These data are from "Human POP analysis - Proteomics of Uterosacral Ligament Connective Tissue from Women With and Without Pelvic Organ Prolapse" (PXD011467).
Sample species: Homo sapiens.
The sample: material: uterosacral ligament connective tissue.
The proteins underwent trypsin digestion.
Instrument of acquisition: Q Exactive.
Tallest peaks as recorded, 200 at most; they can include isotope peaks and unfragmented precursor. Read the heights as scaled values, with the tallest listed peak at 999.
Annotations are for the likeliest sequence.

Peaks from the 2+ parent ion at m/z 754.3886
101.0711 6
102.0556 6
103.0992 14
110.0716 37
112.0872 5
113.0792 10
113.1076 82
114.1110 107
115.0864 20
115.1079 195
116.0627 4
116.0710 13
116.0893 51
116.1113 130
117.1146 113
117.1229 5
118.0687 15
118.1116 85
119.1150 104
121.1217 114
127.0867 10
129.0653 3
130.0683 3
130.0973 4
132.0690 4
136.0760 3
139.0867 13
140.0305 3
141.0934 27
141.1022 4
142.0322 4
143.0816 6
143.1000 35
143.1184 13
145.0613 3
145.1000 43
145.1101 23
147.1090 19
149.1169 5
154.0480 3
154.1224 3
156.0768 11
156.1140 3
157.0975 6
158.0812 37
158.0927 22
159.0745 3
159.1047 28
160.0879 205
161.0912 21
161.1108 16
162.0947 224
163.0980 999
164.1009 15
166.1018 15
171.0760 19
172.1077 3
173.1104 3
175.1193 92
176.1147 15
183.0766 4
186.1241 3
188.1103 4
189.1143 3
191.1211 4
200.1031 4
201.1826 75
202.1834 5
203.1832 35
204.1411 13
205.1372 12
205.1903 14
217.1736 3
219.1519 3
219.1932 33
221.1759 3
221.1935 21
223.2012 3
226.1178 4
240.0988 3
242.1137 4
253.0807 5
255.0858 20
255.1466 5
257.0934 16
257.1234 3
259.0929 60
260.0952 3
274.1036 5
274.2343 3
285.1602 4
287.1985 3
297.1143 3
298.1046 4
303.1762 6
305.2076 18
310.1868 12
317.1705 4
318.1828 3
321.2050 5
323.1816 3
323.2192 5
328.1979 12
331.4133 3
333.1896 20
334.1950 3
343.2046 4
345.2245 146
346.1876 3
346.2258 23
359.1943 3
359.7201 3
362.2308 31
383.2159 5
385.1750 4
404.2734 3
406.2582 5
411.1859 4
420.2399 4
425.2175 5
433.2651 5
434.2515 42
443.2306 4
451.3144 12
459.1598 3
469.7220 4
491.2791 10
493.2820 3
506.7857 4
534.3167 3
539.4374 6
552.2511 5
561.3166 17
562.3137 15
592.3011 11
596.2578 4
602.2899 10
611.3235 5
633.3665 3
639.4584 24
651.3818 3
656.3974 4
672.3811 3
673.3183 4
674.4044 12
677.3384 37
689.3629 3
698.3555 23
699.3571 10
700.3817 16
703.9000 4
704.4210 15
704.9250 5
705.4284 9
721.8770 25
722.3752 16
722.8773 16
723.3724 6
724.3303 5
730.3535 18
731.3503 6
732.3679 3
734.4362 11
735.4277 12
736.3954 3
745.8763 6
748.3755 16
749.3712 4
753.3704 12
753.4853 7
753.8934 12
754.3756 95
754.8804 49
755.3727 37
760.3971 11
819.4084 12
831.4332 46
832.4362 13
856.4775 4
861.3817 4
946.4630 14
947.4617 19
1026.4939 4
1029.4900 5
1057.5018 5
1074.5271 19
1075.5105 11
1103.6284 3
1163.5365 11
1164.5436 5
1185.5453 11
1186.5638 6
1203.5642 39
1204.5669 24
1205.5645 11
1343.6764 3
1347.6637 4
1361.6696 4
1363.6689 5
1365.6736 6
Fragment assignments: 175.1193 is y1, 345.2245 is y3, 689.3629 is y6, 760.3971 is y7, 831.4332 is y8, 946.4630 is y9, 1074.5271 is y10, 434.2515 is b1, 677.3384 is b3, 748.3755 is b4, 819.4084 is b5, 947.4617 is b6, 1163.5365 is b8, 158.0927 is y1-NH3, 328.1979 is y3-NH3, 443.2306 is y4-NH3, 1057.5018 is y10-NH3, 730.3535 is b4-H2O, 1203.5642 is b9-NH3, 406.2582 is a1, 534.3167 is a2, 745.8763 is precursor-NH3²⁺, 101.0711 is imm Q, 102.0556 is imm E, 112.0872 is imm R-NH3, 113.1076 is reporter, 114.1110 is reporter, 115.1079 is reporter, 116.1113 is reporter, 117.1146 is reporter, 117.1229 is reporter, 118.1116 is reporter, 119.1150 is reporter, 121.1217 is reporter, 346.2258 is y3+i, 731.3503 is b4-H2O+i, 832.4362 is y8+i, 1164.5436 is b8+i, 1204.5669 is b9-NH3+i, 1205.5645 is b9-NH3+2i
Suggested sequence: (itraq8)-EQDAAQTDGLR
Reliability: 99%
Other possibilities: none close
Molecular formula: C54[13C]7H102N19[15N]O24
Calculated monoisotopic mass: 1506.7581 Da
Precursor error: +3.0 ppm
Bonds covered: 8 of 10
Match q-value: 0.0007
Stretches of unproven order: T7-D8, G9-L10